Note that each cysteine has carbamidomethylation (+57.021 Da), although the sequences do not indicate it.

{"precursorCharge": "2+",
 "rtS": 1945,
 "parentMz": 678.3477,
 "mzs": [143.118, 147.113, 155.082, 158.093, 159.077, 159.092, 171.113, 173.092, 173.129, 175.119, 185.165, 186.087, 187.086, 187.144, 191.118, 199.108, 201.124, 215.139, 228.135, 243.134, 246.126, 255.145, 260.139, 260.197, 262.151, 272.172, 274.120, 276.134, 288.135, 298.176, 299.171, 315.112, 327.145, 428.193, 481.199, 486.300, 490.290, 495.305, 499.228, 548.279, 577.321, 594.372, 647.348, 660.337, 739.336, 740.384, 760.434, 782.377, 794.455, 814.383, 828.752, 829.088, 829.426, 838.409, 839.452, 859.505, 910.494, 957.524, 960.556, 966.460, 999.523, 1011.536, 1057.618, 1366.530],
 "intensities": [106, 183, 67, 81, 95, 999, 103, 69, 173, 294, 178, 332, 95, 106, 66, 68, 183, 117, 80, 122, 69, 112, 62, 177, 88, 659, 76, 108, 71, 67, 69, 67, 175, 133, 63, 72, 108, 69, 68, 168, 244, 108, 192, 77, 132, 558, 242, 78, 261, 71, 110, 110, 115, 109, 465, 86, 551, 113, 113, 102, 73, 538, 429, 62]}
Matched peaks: 147.11: y1, 260.20: y2, 490.29: y4, 577.32: y5, 740.38: y6, 839.45: y7, 910.49: y8, 1011.54: y9, 159.08: b2, 327.15: b3-H2O, 428.19: b4-H2O, 499.23: b5-H2O, 159.09: imm(W)
Sequence: ASWTAVYSTELK (prob. 0.99)
Modified residues: none | Formula: C62H94N14O20 | Error: +2.9 ppm | Intensity explained: 39% | Cleavages seen: 9 of 11 | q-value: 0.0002 | Neutral mass: 1354.681 Da | Residues the ladder does not order: A1-S2, T9-E10

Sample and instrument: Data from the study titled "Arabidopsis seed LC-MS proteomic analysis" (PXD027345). Organism of origin: Arabidopsis thaliana. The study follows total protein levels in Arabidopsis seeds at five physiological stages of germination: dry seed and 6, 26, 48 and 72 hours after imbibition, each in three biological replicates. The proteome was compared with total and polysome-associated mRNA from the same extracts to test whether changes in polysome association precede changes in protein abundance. Sample details: strain: Columbia-0; material: germinating seeds; genotype: wild type; extract: total protein, chloroform/methanol precipitation, tryptic digest. The protein sample was treated with trypsin for digestion. Instrument used: Q Exactive HF. Fragmentation used: HCD.